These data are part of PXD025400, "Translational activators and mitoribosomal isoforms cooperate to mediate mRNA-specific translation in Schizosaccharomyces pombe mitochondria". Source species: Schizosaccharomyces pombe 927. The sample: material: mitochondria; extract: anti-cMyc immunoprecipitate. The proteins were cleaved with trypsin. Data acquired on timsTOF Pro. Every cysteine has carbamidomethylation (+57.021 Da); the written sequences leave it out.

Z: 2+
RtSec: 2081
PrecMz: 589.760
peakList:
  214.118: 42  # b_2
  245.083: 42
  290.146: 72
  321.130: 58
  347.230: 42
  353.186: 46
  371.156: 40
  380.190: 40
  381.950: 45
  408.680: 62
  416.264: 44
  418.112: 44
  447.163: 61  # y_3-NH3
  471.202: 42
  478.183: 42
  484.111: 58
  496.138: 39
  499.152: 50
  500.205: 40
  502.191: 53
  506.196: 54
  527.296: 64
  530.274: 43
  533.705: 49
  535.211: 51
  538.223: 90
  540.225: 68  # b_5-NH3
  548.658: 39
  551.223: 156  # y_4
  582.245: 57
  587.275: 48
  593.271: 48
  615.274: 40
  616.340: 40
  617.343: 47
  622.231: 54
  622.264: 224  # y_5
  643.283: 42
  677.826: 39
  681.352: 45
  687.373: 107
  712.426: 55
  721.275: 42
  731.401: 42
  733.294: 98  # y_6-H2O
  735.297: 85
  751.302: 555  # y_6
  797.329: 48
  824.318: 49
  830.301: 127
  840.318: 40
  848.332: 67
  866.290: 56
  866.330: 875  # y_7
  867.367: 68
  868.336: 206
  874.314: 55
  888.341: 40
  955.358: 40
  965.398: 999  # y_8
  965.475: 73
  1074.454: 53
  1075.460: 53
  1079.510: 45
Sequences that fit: {"NVVDEASCER": "99%"}
Modified residues: only the fixed ones
Molecular formula: C45H75N15O20S
Calculated monoisotopic mass: 1177.5034 Da
Share of listed intensity explained: 50%
From protein: Phospholipid-transporting ATPase dnf2 (dnf2, Q09891)
Protein's organism: Schizosaccharomyces pombe
Observed mass: 1177.505 Da
Residues the ladder does not order: N1-V2, S7-R10